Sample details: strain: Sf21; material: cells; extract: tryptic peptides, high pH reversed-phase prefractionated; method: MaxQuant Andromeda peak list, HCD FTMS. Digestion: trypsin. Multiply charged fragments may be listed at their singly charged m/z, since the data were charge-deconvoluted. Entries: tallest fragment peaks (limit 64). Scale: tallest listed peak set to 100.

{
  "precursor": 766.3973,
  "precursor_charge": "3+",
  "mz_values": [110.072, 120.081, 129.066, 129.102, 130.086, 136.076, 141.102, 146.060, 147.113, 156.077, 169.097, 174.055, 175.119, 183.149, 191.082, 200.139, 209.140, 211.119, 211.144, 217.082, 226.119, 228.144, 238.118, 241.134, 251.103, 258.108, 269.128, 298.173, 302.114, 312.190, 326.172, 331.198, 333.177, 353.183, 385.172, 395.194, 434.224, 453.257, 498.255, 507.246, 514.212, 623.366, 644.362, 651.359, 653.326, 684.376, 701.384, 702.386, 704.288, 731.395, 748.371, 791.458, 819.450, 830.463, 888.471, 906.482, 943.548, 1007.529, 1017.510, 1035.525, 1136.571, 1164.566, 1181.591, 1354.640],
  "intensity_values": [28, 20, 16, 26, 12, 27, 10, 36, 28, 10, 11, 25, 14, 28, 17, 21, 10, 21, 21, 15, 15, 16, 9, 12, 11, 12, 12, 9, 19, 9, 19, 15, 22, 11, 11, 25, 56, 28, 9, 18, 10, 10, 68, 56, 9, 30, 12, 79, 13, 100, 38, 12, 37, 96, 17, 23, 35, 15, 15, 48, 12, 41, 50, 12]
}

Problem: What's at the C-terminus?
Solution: K, that is, lysine.

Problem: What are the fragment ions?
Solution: 147.113: y1 +K, 333.177: y3 +GE, 434.224: y4 +T, 644.362: y6 +PI, 731.395: y7 +S, 830.463: y8 +V, 943.548: y9 +L, 228.144: b2 +AR, 453.257: b4 +PQ, 651.359: b6 +PT, 819.450: b8 +PA, 906.482: b9 +S, 1035.525: b10 +E, 1164.566: b11 +E, 1354.640: b12 +W(kyn), 129.102: y1-H2O, 130.086: y1-NH3, 211.119: b2-NH3, 888.471: b9-H2O, 1017.510: b10-H2O, 623.366: a6, 791.458: a8, 1007.529: a10, 1136.571: a11, 141.102: PA-CO internal, 169.097: PA internal, 183.149: PI-CO internal, 211.144: PI internal, 217.082: SE internal, 226.119: PQ internal, 312.190: PIT internal, 385.172: PASE internal, 498.255: PITGE internal, 514.212: PASEE internal, 704.288: PASEEW(kyn) internal

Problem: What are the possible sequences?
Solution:
1. ARPQPTPASEEW(kyn)LVSPITGEK (fairly high, 90%)

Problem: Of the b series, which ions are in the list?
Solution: b2, b4, b6, b8, b9, b10, b11 and b12.